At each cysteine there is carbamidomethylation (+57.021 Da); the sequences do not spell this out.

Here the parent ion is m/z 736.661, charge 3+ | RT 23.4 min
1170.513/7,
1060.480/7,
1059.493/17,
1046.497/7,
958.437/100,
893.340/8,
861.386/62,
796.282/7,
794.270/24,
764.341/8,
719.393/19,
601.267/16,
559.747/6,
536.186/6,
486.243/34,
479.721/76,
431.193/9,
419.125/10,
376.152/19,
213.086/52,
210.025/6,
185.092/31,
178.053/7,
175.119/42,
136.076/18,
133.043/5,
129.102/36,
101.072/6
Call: PDYCEEVKQTPPYDSSHR
Confidence: 99%
Other candidates: none
Formula: C94H138N26O34S
Explained intensity: 85%
Organism: Homo sapiens
Precursor neutral mass: 2206.961 Da
Labelled peaks: 175.119 y1; 486.243 y4; 601.267 y5; 764.341 y6; 861.386 y7; 431.193 y7++; 958.437 y8; 479.721 y8++; 1059.493 y9; 213.086 b2; 376.152 b3; 536.186 b4; 794.270 b6; 893.340 b7; 1170.513 y10-NH3; 185.092 a2; 419.125 internal-CEE; 101.072 imm(Q); 133.043 imm(C(cam)); 136.076 imm(Y)

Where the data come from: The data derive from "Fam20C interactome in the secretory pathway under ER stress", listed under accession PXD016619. Taxonomy: Homo sapiens. Conditions of this sample: strain: HepG2; material: cells; genotype: FLAG-tagged Fam20C overexpression; extract: anti-FLAG immunoprecipitation, in-gel digest. Proteolytic enzyme: trypsin. Note that the data were acquired on Q Exactive with HCD fragmentation.